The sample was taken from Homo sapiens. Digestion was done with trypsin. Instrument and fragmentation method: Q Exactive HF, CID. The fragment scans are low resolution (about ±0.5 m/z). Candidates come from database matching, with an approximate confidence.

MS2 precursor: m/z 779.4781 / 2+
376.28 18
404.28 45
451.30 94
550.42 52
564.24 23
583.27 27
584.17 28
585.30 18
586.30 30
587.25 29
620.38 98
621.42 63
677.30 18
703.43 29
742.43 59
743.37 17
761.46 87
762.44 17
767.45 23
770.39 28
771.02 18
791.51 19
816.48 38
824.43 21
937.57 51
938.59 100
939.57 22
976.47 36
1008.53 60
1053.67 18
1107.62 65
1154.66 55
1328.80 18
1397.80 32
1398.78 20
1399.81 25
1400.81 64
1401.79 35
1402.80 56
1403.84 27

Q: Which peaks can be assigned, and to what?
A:
451.30  y1
550.42  y2
621.42  y3
791.51  y5
938.59  y6
1053.67  y7
1154.66  y8
404.28  b1
620.38  b3
767.45  b4
824.43  b5
937.57  b6
1008.53  b7
1107.62  b8
376.28  a1
770.39  p-H2O²⁺
939.57  y6 isotope

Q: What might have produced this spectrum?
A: (tmtpro)-VTDFGLAVK(tmtpro) [firm, 99%]